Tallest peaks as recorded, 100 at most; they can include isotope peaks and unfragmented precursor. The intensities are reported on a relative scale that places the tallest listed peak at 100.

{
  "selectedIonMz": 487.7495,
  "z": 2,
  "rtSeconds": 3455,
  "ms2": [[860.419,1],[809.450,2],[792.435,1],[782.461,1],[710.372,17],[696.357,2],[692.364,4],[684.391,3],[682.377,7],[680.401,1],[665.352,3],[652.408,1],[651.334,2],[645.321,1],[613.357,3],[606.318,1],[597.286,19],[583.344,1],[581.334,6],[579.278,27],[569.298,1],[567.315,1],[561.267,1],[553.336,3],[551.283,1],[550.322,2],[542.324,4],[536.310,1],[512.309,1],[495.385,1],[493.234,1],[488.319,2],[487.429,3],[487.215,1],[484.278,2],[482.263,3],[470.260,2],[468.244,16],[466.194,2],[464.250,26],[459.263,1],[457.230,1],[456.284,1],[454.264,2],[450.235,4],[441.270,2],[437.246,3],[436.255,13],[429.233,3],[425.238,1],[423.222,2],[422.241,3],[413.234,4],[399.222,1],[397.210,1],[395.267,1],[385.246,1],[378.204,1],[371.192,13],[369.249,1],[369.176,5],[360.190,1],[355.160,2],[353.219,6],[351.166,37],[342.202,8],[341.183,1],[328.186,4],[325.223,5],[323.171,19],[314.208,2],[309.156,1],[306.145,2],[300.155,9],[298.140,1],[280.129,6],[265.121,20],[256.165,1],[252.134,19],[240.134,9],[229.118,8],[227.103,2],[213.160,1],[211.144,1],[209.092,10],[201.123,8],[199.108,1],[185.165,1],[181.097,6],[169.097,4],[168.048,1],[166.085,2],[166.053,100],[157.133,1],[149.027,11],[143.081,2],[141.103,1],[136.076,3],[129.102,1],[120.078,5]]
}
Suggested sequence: EPAAIDLVM[Oxidation] (almost certain, 99%)
Mods: oxidation on M9
Mass error: +5.5 ppm
Intensity explained: 70%
Cleavages seen: 7 of 8
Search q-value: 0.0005
Source protein: ATP-dependent RNA helicase SUPV3L1, mitochondrial (SUPV3L1, Q8IYB8)
Residues: 322-330
Protein's organism: Homo sapiens
Residues the ladder does not order: E1-P2
Peak annotations:
- y1, 166.053
- y2, 265.121
- y3, 378.204
- y4, 493.234
- y5, 606.318
- b2, 227.103
- b3, 298.140
- b4, 369.176
- b5, 482.263
- b6, 597.286
- b7, 710.372
- b8, 809.450
- y2-64, 201.123
- y3-64, 314.208
- y4-64, 429.233
- y6-64, 613.357
- y7-64, 684.391
- b2-18, 209.092
- b3-18, 280.129
- b4-18, 351.166
- b5-18, 464.250
- b6-18, 579.278
- b7-18, 692.364
- a2, 199.108
- a4, 341.183
- a5, 454.264
- a7, 682.377
- internal-PA-28, 141.103
- internal-AA, 143.081
- internal-PA, 169.097
- internal-LV-28, 185.165
- internal-LV, 213.160
- internal-ID, 229.118
- internal-PAA, 240.134
- internal-AAI, 256.165
- internal-AID, 300.155
- internal-DLV, 328.186
- internal-IDL, 342.202
- internal-PAAI, 353.219
- internal-AAID, 371.192
- internal-IDLV, 441.270
- internal-PAAID, 468.244

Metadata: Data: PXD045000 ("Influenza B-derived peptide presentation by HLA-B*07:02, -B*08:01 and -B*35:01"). The sample was sourced from Homo sapiens. The sample: strain: C1R.B*35:01; material: B-lymphoblastoid cells; genotype: transfected with HLA-B*35:01; treatment: uninfected; extract: HLA class I peptides immunopurified with W6/32 antibody; fraction: pool 7. Take into account that no protease digestion was applied to these peptides. Mass spectrometer used: Q Exactive.